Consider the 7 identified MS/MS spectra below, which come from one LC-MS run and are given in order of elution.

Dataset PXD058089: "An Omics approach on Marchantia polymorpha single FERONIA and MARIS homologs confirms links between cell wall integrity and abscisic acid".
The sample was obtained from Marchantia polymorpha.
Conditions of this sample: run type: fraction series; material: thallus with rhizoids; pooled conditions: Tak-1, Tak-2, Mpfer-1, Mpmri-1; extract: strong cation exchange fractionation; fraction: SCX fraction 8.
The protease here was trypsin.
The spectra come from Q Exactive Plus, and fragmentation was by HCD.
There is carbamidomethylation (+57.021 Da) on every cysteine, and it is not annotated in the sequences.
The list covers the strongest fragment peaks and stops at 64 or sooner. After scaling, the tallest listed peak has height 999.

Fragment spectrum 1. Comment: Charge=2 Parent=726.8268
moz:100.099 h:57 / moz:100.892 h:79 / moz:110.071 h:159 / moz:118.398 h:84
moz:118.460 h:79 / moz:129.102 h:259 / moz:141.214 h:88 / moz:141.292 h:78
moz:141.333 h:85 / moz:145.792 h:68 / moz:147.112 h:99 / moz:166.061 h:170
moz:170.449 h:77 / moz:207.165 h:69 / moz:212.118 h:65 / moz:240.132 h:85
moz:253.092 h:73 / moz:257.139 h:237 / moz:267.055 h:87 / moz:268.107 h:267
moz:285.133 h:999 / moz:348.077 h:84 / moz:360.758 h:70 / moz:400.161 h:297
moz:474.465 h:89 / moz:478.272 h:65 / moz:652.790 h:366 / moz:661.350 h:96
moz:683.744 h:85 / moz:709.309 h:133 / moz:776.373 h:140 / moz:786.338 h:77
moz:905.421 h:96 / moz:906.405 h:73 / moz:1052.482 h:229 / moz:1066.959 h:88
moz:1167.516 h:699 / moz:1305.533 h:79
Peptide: FHDFEDEQKEK isolated at M+1
Conf.: near certain
Modified residues: none
Stretches of unproven order: E7-E10
Identified fragments:
moz:100.099 h:57 ann:? / moz:100.892 h:79 ann:? / moz:110.071 h:159 ann:H immonium / moz:118.398 h:84 ann:?
moz:118.460 h:79 ann:? / moz:129.102 h:259 ann:y1-H2O / moz:141.214 h:88 ann:? / moz:141.292 h:78 ann:?
moz:141.333 h:85 ann:? / moz:145.792 h:68 ann:? / moz:147.112 h:99 ann:y1 / moz:166.061 h:170 ann:?
moz:170.449 h:77 ann:? / moz:207.165 h:69 ann:? / moz:212.118 h:65 ann:? / moz:240.132 h:85 ann:?
moz:253.092 h:73 ann:int(HD) / moz:257.139 h:237 ann:a2 / moz:267.055 h:87 ann:? / moz:268.107 h:267 ann:?
moz:285.133 h:999 ann:b2 / moz:348.077 h:84 ann:? / moz:360.758 h:70 ann:? / moz:400.161 h:297 ann:b3
moz:474.465 h:89 ann:? / moz:478.272 h:65 ann:? / moz:652.790 h:366 ann:y10++ / moz:661.350 h:96 ann:y5
moz:683.744 h:85 ann:? / moz:709.309 h:133 ann:? / moz:776.373 h:140 ann:y6 / moz:786.338 h:77 ann:?
moz:905.421 h:96 ann:y7 / moz:906.405 h:73 ann:? / moz:1052.482 h:229 ann:y8 / moz:1066.959 h:88 ann:?
moz:1167.516 h:699 ann:y9 / moz:1305.533 h:79 ann:b10

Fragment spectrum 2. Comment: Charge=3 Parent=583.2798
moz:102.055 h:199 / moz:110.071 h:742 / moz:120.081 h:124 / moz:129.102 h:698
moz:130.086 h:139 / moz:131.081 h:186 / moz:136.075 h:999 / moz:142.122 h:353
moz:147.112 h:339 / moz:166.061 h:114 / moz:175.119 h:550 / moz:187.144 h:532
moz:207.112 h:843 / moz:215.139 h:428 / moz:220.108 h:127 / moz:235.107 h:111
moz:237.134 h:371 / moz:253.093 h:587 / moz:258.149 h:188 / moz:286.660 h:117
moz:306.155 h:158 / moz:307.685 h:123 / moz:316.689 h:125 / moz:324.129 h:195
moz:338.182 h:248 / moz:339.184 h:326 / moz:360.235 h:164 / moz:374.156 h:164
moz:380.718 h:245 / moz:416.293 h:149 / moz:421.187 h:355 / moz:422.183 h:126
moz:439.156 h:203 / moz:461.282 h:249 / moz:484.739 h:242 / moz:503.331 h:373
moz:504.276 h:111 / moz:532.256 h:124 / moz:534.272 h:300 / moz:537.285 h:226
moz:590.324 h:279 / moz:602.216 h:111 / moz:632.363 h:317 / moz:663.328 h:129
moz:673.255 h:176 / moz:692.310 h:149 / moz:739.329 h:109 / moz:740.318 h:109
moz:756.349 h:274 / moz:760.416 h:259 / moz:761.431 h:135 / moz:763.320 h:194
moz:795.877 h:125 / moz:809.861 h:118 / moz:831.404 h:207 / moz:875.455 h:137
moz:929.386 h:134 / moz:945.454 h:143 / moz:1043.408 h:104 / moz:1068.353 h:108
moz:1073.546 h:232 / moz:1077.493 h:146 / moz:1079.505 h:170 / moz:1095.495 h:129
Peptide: AYGEHDPTDGAESIRK isolated at M+2
Conf.: very likely
Modified residues: none
From protein: Nuclear pore complex protein Nup205 (AXG93_977s1120, A0A176WBF7)
Protein positions: 1768-1783
Stretches of unproven order: A1-Y2, G3-E4, H5-D6, P7-T8, I14-R15
Identified fragments:
moz:102.055 h:199 ann:E immonium / moz:110.071 h:742 ann:H immonium / moz:120.081 h:124 ann:? / moz:129.102 h:698 ann:y1-H2O
moz:130.086 h:139 ann:y1-NH3 / moz:131.081 h:186 ann:? / moz:136.075 h:999 ann:Y immonium / moz:142.122 h:353 ann:?
moz:147.112 h:339 ann:y1 / moz:166.061 h:114 ann:? / moz:175.119 h:550 ann:? / moz:187.144 h:532 ann:?
moz:207.112 h:843 ann:a2 / moz:215.139 h:428 ann:? / moz:220.108 h:127 ann:? / moz:235.107 h:111 ann:b2
moz:237.134 h:371 ann:? / moz:253.093 h:587 ann:? / moz:258.149 h:188 ann:? / moz:286.660 h:117 ann:?
moz:306.155 h:158 ann:? / moz:307.685 h:123 ann:y5-H2O++ / moz:316.689 h:125 ann:y5++ / moz:324.129 h:195 ann:int(GEH)
moz:338.182 h:248 ann:? / moz:339.184 h:326 ann:? / moz:360.235 h:164 ann:? / moz:374.156 h:164 ann:?
moz:380.718 h:245 ann:y7++ / moz:416.293 h:149 ann:y3 / moz:421.187 h:355 ann:? / moz:422.183 h:126 ann:?
moz:439.156 h:203 ann:int(GEHD) / moz:461.282 h:249 ann:? / moz:484.739 h:242 ann:? / moz:503.331 h:373 ann:y4
moz:504.276 h:111 ann:? / moz:532.256 h:124 ann:? / moz:534.272 h:300 ann:? / moz:537.285 h:226 ann:y10++
moz:590.324 h:279 ann:? / moz:602.216 h:111 ann:? / moz:632.363 h:317 ann:y5 / moz:663.328 h:129 ann:y12++
moz:673.255 h:176 ann:b6 / moz:692.310 h:149 ann:? / moz:739.329 h:109 ann:? / moz:740.318 h:109 ann:?
moz:756.349 h:274 ann:y14++ / moz:760.416 h:259 ann:y7 / moz:761.431 h:135 ann:? / moz:763.320 h:194 ann:?
moz:795.877 h:125 ann:? / moz:809.861 h:118 ann:? / moz:831.404 h:207 ann:? / moz:875.455 h:137 ann:y8
moz:929.386 h:134 ann:? / moz:945.454 h:143 ann:? / moz:1043.408 h:104 ann:b10 / moz:1068.353 h:108 ann:?
moz:1073.546 h:232 ann:y10 / moz:1077.493 h:146 ann:? / moz:1079.505 h:170 ann:? / moz:1095.495 h:129 ann:?

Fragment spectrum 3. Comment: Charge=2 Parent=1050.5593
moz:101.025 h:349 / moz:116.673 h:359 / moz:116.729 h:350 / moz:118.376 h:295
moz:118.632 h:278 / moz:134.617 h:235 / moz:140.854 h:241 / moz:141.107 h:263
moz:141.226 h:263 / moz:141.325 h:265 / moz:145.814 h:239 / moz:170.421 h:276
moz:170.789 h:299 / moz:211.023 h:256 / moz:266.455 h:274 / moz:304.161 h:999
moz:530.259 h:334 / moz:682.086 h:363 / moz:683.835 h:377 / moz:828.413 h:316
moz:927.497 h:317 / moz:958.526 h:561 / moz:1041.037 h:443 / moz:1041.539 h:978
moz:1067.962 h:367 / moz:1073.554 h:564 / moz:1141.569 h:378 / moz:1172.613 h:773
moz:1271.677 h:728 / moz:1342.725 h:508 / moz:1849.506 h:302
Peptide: KATNDNLAVVDVQALKDER isolated at M+1
Conf.: very likely
Modified residues: none
From protein: Peroxisomal membrane protein 11C (AXG93_411s1280, A0A176VH76)
Protein positions: 162-180
Stretches of unproven order: K1-D5, N6-L7, V12-D17, E18-R19
Identified fragments:
moz:101.025 h:349 ann:? / moz:116.673 h:359 ann:? / moz:116.729 h:350 ann:? / moz:118.376 h:295 ann:?
moz:118.632 h:278 ann:? / moz:134.617 h:235 ann:? / moz:140.854 h:241 ann:? / moz:141.107 h:263 ann:?
moz:141.226 h:263 ann:? / moz:141.325 h:265 ann:? / moz:145.814 h:239 ann:? / moz:170.421 h:276 ann:?
moz:170.789 h:299 ann:? / moz:211.023 h:256 ann:? / moz:266.455 h:274 ann:? / moz:304.161 h:999 ann:y2
moz:530.259 h:334 ann:b5 / moz:682.086 h:363 ann:? / moz:683.835 h:377 ann:? / moz:828.413 h:316 ann:b8
moz:927.497 h:317 ann:b9 / moz:958.526 h:561 ann:y8 / moz:1041.037 h:443 ann:p-H2O++ / moz:1041.539 h:978 ann:p-NH3++
moz:1067.962 h:367 ann:? / moz:1073.554 h:564 ann:y9 / moz:1141.569 h:378 ann:b11 / moz:1172.613 h:773 ann:y10
moz:1271.677 h:728 ann:y11 / moz:1342.725 h:508 ann:y12 / moz:1849.506 h:302 ann:?

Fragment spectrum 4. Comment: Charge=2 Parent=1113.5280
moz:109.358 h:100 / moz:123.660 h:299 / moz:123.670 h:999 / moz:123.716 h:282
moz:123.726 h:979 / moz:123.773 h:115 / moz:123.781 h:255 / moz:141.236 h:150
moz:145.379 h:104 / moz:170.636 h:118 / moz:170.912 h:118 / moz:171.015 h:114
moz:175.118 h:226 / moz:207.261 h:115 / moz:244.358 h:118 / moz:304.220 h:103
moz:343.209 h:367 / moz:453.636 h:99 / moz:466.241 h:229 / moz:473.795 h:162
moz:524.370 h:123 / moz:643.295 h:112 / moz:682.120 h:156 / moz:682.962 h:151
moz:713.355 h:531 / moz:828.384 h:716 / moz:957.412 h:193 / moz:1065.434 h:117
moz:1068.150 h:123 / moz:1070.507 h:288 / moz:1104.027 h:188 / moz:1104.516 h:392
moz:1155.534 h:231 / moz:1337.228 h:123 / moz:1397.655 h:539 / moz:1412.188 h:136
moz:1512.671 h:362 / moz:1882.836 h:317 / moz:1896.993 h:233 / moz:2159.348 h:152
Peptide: SVRPASDDELPSNYVEQYR isolated at M+1
Conf.: very likely
Modified residues: none
Stretches of unproven order: S1-R3, P4-D7, P11-E16, Q17-Y18
Identified fragments:
moz:109.358 h:100 ann:? / moz:123.660 h:299 ann:? / moz:123.670 h:999 ann:? / moz:123.716 h:282 ann:?
moz:123.726 h:979 ann:? / moz:123.773 h:115 ann:? / moz:123.781 h:255 ann:? / moz:141.236 h:150 ann:?
moz:145.379 h:104 ann:? / moz:170.636 h:118 ann:? / moz:170.912 h:118 ann:? / moz:171.015 h:114 ann:?
moz:175.118 h:226 ann:y1 / moz:207.261 h:115 ann:? / moz:244.358 h:118 ann:? / moz:304.220 h:103 ann:?
moz:343.209 h:367 ann:b3 / moz:453.636 h:99 ann:? / moz:466.241 h:229 ann:y3 / moz:473.795 h:162 ann:?
moz:524.370 h:123 ann:? / moz:643.295 h:112 ann:? / moz:682.120 h:156 ann:? / moz:682.962 h:151 ann:?
moz:713.355 h:531 ann:b7 / moz:828.384 h:716 ann:b8 / moz:957.412 h:193 ann:b9 / moz:1065.434 h:117 ann:?
moz:1068.150 h:123 ann:? / moz:1070.507 h:288 ann:b10 / moz:1104.027 h:188 ann:p-H2O++ / moz:1104.516 h:392 ann:p-NH3++
moz:1155.534 h:231 ann:y9 / moz:1337.228 h:123 ann:? / moz:1397.655 h:539 ann:y11 / moz:1412.188 h:136 ann:?
moz:1512.671 h:362 ann:y12 / moz:1882.836 h:317 ann:y16 / moz:1896.993 h:233 ann:? / moz:2159.348 h:152 ann:?

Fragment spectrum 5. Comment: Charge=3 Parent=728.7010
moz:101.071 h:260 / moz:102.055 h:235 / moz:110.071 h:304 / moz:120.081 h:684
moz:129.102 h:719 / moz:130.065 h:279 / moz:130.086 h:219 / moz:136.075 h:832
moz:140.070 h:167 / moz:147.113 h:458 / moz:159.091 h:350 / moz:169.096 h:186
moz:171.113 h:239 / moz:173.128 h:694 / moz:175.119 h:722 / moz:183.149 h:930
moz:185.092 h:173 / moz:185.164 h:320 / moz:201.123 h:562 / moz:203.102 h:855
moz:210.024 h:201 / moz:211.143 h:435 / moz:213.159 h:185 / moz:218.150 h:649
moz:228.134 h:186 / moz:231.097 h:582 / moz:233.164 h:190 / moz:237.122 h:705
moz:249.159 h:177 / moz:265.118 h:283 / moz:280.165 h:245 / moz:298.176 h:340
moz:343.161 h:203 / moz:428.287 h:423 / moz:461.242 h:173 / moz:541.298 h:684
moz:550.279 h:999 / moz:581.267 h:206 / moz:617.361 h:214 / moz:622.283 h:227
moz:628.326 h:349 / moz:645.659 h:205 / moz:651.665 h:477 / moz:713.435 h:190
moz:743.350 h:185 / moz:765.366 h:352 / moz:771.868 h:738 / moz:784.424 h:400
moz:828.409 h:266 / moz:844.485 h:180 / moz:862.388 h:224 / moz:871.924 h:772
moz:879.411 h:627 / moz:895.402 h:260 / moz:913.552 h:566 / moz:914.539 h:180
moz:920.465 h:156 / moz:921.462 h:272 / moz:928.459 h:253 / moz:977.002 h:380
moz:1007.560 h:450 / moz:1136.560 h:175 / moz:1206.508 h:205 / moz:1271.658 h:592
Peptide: TEPLSIGWYSQHGVSPPEAK isolated at M+1
Conf.: near certain
Modified residues: none
Stretches of unproven order: T1-E2, W8-Y9, S10-Q11, G13-V14, P16-E18
Identified fragments:
moz:101.071 h:260 ann:Q immonium / moz:102.055 h:235 ann:E immonium / moz:110.071 h:304 ann:H immonium / moz:120.081 h:684 ann:?
moz:129.102 h:719 ann:y1-H2O / moz:130.065 h:279 ann:? / moz:130.086 h:219 ann:y1-NH3 / moz:136.075 h:832 ann:Y immonium
moz:140.070 h:167 ann:? / moz:147.113 h:458 ann:y1 / moz:159.091 h:350 ann:W immonium / moz:169.096 h:186 ann:?
moz:171.113 h:239 ann:? / moz:173.128 h:694 ann:? / moz:175.119 h:722 ann:? / moz:183.149 h:930 ann:?
moz:185.092 h:173 ann:? / moz:185.164 h:320 ann:? / moz:201.123 h:562 ann:y2-NH3 / moz:203.102 h:855 ann:a2
moz:210.024 h:201 ann:? / moz:211.143 h:435 ann:? / moz:213.159 h:185 ann:? / moz:218.150 h:649 ann:y2
moz:228.134 h:186 ann:? / moz:231.097 h:582 ann:b2 / moz:233.164 h:190 ann:? / moz:237.122 h:705 ann:?
moz:249.159 h:177 ann:? / moz:265.118 h:283 ann:? / moz:280.165 h:245 ann:int(PLS-H2O) / moz:298.176 h:340 ann:int(PLS)
moz:343.161 h:203 ann:? / moz:428.287 h:423 ann:? / moz:461.242 h:173 ann:y9++ / moz:541.298 h:684 ann:y5
moz:550.279 h:999 ann:? / moz:581.267 h:206 ann:? / moz:617.361 h:214 ann:? / moz:622.283 h:227 ann:?
moz:628.326 h:349 ann:y6 / moz:645.659 h:205 ann:? / moz:651.665 h:477 ann:y18+++ / moz:713.435 h:190 ann:?
moz:743.350 h:185 ann:y13++ / moz:765.366 h:352 ann:? / moz:771.868 h:738 ann:y14++ / moz:784.424 h:400 ann:y8
moz:828.409 h:266 ann:y15++ / moz:844.485 h:180 ann:? / moz:862.388 h:224 ann:? / moz:871.924 h:772 ann:y16++
moz:879.411 h:627 ann:? / moz:895.402 h:260 ann:? / moz:913.552 h:566 ann:? / moz:914.539 h:180 ann:?
moz:920.465 h:156 ann:? / moz:921.462 h:272 ann:y9 / moz:928.459 h:253 ann:y17++ / moz:977.002 h:380 ann:y18++
moz:1007.560 h:450 ann:? / moz:1136.560 h:175 ann:y11 / moz:1206.508 h:205 ann:? / moz:1271.658 h:592 ann:?

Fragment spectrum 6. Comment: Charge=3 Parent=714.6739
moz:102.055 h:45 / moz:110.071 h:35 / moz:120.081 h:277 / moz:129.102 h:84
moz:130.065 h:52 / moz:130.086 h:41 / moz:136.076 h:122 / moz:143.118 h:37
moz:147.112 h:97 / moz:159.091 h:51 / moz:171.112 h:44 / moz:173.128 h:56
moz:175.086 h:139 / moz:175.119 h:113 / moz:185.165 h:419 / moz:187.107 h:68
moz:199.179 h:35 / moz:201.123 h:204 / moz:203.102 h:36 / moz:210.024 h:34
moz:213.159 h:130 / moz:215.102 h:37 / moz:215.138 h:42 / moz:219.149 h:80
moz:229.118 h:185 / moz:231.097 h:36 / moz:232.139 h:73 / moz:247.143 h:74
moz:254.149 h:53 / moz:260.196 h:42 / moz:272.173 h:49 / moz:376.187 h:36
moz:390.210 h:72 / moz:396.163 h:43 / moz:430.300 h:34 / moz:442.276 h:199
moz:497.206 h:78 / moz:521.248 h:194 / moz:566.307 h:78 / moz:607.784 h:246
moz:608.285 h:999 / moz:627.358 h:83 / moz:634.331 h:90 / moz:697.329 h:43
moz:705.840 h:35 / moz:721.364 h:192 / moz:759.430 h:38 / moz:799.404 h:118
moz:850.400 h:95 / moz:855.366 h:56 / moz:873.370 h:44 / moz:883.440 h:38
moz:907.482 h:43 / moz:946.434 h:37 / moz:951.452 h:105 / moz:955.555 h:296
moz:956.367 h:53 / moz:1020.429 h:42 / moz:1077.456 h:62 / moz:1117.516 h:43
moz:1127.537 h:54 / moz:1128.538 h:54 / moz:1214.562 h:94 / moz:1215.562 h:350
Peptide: EYDTHNLFGLTESIMTNR isolated at M+1
Conf.: near certain
Modified residues: none
From protein: alpha-glucosidase (AXG93_2210s1040, A0A176VWP6)
Protein positions: 514-531
Stretches of unproven order: E1-L7, T16-N17
Identified fragments:
moz:102.055 h:45 ann:a1 / moz:110.071 h:35 ann:H immonium / moz:120.081 h:277 ann:F immonium / moz:129.102 h:84 ann:?
moz:130.065 h:52 ann:? / moz:130.086 h:41 ann:? / moz:136.076 h:122 ann:Y immonium / moz:143.118 h:37 ann:?
moz:147.112 h:97 ann:? / moz:159.091 h:51 ann:? / moz:171.112 h:44 ann:? / moz:173.128 h:56 ann:?
moz:175.086 h:139 ann:? / moz:175.119 h:113 ann:y1 / moz:185.165 h:419 ann:? / moz:187.107 h:68 ann:?
moz:199.179 h:35 ann:? / moz:201.123 h:204 ann:? / moz:203.102 h:36 ann:? / moz:210.024 h:34 ann:?
moz:213.159 h:130 ann:? / moz:215.102 h:37 ann:? / moz:215.138 h:42 ann:? / moz:219.149 h:80 ann:?
moz:229.118 h:185 ann:? / moz:231.097 h:36 ann:? / moz:232.139 h:73 ann:? / moz:247.143 h:74 ann:?
moz:254.149 h:53 ann:? / moz:260.196 h:42 ann:? / moz:272.173 h:49 ann:? / moz:376.187 h:36 ann:?
moz:390.210 h:72 ann:y3 / moz:396.163 h:43 ann:? / moz:430.300 h:34 ann:? / moz:442.276 h:199 ann:?
moz:497.206 h:78 ann:? / moz:521.248 h:194 ann:y4 / moz:566.307 h:78 ann:? / moz:607.784 h:246 ann:?
moz:608.285 h:999 ann:? / moz:627.358 h:83 ann:? / moz:634.331 h:90 ann:y5 / moz:697.329 h:43 ann:?
moz:705.840 h:35 ann:? / moz:721.364 h:192 ann:y6 / moz:759.430 h:38 ann:? / moz:799.404 h:118 ann:?
moz:850.400 h:95 ann:y7 / moz:855.366 h:56 ann:b7-H2O / moz:873.370 h:44 ann:b7 / moz:883.440 h:38 ann:?
moz:907.482 h:43 ann:? / moz:946.434 h:37 ann:? / moz:951.452 h:105 ann:y8 / moz:955.555 h:296 ann:?
moz:956.367 h:53 ann:? / moz:1020.429 h:42 ann:b8 / moz:1077.456 h:62 ann:b9 / moz:1117.516 h:43 ann:?
moz:1127.537 h:54 ann:? / moz:1128.538 h:54 ann:? / moz:1214.562 h:94 ann:? / moz:1215.562 h:350 ann:?

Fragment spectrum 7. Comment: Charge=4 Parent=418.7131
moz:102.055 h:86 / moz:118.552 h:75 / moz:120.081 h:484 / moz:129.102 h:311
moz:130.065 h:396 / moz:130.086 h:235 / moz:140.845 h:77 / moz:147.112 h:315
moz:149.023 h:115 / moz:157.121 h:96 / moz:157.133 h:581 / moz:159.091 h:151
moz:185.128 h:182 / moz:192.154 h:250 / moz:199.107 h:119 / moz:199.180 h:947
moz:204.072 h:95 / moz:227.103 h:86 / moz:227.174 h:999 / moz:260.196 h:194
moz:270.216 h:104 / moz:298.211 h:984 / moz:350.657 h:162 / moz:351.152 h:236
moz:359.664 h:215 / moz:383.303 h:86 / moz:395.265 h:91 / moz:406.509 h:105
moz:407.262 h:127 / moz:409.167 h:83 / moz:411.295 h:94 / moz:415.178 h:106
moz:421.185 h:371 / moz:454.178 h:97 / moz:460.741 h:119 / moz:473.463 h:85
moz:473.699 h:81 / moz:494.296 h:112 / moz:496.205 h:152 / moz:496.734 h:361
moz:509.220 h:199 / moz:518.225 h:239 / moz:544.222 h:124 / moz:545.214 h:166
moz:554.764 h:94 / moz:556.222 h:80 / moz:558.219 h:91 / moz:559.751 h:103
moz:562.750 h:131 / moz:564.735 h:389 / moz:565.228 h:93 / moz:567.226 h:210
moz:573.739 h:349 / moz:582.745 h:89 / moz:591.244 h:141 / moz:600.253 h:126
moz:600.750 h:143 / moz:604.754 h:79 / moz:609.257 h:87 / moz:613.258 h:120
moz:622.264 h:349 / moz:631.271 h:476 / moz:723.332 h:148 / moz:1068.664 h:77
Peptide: IIAIPETTDWSFLK with a calcium ion in place of two protons (+37.947 Da) (unlocalised)
Conf.: very likely
From protein: glutathione transferase (AXG93_2752s2040, A0A176VTQ0)
Protein positions: 207-220
Identified fragments:
moz:102.055 h:86 ann:E immonium / moz:118.552 h:75 ann:? / moz:120.081 h:484 ann:F immonium / moz:129.102 h:311 ann:y1-H2O
moz:130.065 h:396 ann:? / moz:130.086 h:235 ann:y1-NH3 / moz:140.845 h:77 ann:? / moz:147.112 h:315 ann:y1
moz:149.023 h:115 ann:? / moz:157.121 h:96 ann:? / moz:157.133 h:581 ann:int(IA-CO) / moz:159.091 h:151 ann:W immonium
moz:185.128 h:182 ann:int(IA) / moz:192.154 h:250 ann:? / moz:199.107 h:119 ann:int(PE-CO) / moz:199.180 h:947 ann:a2
moz:204.072 h:95 ann:? / moz:227.103 h:86 ann:int(PE) / moz:227.174 h:999 ann:b2 / moz:260.196 h:194 ann:y2
moz:270.216 h:104 ann:a3 / moz:298.211 h:984 ann:b3 / moz:350.657 h:162 ann:? / moz:351.152 h:236 ann:?
moz:359.664 h:215 ann:? / moz:383.303 h:86 ann:a4 / moz:395.265 h:91 ann:int(IAIP) / moz:406.509 h:105 ann:?
moz:407.262 h:127 ann:y3 / moz:409.167 h:83 ann:? / moz:411.295 h:94 ann:b4 / moz:415.178 h:106 ann:?
moz:421.185 h:371 ann:int(WSF) / moz:454.178 h:97 ann:? / moz:460.741 h:119 ann:? / moz:473.463 h:85 ann:?
moz:473.699 h:81 ann:? / moz:494.296 h:112 ann:y4 / moz:496.205 h:152 ann:? / moz:496.734 h:361 ann:?
moz:509.220 h:199 ann:y8-H2O++ / moz:518.225 h:239 ann:y8++ / moz:544.222 h:124 ann:? / moz:545.214 h:166 ann:?
moz:554.764 h:94 ann:? / moz:556.222 h:80 ann:? / moz:558.219 h:91 ann:? / moz:559.751 h:103 ann:?
moz:562.750 h:131 ann:? / moz:564.735 h:389 ann:? / moz:565.228 h:93 ann:? / moz:567.226 h:210 ann:?
moz:573.739 h:349 ann:y9-H2O++ / moz:582.745 h:89 ann:y9++ / moz:591.244 h:141 ann:? / moz:600.253 h:126 ann:?
moz:600.750 h:143 ann:? / moz:604.754 h:79 ann:? / moz:609.257 h:87 ann:? / moz:613.258 h:120 ann:?
moz:622.264 h:349 ann:y10-H2O++ / moz:631.271 h:476 ann:y10++ / moz:723.332 h:148 ann:y12++ / moz:1068.664 h:77 ann:?